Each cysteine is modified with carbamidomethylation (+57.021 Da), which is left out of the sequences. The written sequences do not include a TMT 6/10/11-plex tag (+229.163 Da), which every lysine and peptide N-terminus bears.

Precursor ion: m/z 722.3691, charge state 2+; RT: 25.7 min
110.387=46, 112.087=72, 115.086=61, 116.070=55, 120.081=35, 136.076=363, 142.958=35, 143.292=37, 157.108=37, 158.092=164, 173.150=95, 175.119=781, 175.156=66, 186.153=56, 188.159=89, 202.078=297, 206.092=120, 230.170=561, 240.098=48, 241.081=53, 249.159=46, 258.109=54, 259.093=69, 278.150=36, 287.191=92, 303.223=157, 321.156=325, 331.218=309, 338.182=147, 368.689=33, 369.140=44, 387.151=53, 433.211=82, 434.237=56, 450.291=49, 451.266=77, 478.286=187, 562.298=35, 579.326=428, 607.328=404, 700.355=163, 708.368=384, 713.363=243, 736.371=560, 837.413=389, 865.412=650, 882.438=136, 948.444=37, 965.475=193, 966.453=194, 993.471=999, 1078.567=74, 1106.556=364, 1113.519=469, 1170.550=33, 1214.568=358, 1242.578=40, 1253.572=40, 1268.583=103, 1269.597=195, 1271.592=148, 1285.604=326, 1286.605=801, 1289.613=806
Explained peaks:
112.087: imm R-NH3
120.081: imm F
136.076: imm Y
157.108: y1-H2O
158.092: y1-NH3
175.119: y1
230.170: tag ion
240.098: internal-EQ-H2O
241.081: internal-EE-H2O
258.109: internal-EQ
259.093: internal-EE
303.223: a1
321.156: y2-NH3
331.218: b1
338.182: y2
369.140: internal-EEQ-H2O
387.151: internal-EEQ
434.237: y3-NH3
450.291: a2
451.266: y3
478.286: b2
562.298: y4-NH3
579.326: y4
607.328: b3
708.368: y5
713.363: parent-H2O^2
736.371: b4
837.413: y6
865.412: b5
948.444: y7-H2O
965.475: a6
966.453: y7
993.471: b6
1078.567: a7
1106.556: b7
1113.519: y8
Best match: TFEEEQIYR
Posterior probability: 99%
PTMs: only the fixed ones; Elemental formula: C62[13C]4H99N14[15N]O21; Explained intensity: 67%; Precursor neutral mass: 1442.724 Da

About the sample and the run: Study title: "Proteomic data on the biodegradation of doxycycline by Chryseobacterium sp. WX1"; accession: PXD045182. The sample was obtained from Chryseobacterium sp. P567. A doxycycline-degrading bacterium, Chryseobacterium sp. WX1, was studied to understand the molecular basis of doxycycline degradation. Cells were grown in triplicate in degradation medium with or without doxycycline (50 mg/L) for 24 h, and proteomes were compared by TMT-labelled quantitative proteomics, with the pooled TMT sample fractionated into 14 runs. Recorded for this sample: strain: WX1; material: cells; time: 24 h; medium: doxycycline degradation medium. Digested with trypsin. The mass spectrometer used was Orbitrap Exploris 480, with HCD as the fragmentation method.